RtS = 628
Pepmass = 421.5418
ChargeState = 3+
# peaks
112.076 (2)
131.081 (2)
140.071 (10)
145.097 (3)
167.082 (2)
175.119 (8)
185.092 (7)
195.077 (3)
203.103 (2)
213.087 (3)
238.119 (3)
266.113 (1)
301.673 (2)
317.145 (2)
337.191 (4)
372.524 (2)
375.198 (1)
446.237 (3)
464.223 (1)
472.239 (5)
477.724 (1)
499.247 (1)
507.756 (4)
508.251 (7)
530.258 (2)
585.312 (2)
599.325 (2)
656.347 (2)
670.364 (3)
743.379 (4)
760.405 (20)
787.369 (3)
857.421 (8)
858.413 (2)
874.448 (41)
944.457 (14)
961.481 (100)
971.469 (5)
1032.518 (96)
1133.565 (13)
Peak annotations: 175.119 y1, 375.198 y3, 446.237 y4, 301.673 y5(2+), 337.191 y6(2+), 760.405 y7, 874.448 y8, 961.481 y9, 1032.518 y10, 1133.565 y11, 585.312 y5-17, 656.347 y6-17, 743.379 y7-17, 857.421 y8-17, 944.457 y9-17, 472.239 y9-18(2+), 507.756 y10-18(2+), 508.251 y10-17(2+), 213.087 b2-18, 203.103 a2
Best hit: ETASNSARAAER (0.99)
Chemical formula: C48H83N19O21; Explained intensity: 86%; Bond coverage: 10 of 11; Order taken from the database: A10-E11

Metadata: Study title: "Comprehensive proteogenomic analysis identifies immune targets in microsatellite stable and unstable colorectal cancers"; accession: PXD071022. Species of origin: Homo sapiens. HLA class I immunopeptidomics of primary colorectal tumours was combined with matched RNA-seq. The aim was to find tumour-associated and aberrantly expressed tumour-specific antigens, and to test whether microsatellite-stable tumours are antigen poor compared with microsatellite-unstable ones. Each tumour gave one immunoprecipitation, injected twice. Conditions of this sample: material: primary tumor tissue (colon); clinical group: colorectal adenocarcinoma; extract: HLA class I peptides (W6/32 immunoprecipitation). The samples were not digested with a protease. What were the spectra measured on? Orbitrap Ascend.